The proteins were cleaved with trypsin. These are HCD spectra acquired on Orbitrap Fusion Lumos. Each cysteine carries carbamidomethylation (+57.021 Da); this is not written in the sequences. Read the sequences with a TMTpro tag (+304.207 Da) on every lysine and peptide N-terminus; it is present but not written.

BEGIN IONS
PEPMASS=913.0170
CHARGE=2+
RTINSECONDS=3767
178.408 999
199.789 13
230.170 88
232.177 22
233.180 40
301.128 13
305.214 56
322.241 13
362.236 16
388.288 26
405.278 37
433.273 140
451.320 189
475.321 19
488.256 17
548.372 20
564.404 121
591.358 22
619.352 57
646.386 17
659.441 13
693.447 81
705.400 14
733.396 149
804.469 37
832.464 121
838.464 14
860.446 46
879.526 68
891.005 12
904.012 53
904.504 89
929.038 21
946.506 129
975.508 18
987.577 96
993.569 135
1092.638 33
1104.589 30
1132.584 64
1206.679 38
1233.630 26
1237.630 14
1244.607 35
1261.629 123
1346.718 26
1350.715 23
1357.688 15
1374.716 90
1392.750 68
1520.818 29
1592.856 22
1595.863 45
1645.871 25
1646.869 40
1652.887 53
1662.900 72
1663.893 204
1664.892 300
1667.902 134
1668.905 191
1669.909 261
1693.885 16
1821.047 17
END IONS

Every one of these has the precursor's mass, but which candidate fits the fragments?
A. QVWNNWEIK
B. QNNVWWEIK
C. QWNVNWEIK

C (QWNVNWEIK). Matched ions (b and y): 12 for A, 10 for B and 16 for C.

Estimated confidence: 99%
Matched peaks:
305.214  cleaved tag
405.278  a1
433.273  b1
451.320  y1
564.404  y2
591.358  a2
619.352  b2
693.447  y3
705.400  a3
733.396  b3
804.469  a4
832.464  b4
879.526  y4
904.012  p-H2O^2
904.504  p-NH3^2
946.506  b5
993.569  y5
1092.638  y6
1104.589  a6
1132.584  b6
1206.679  y7
1233.630  a7
1244.607  b7-NH3
1261.629  b7
1346.718  a8
1357.688  b8-NH3
1374.716  b8
1392.750  y8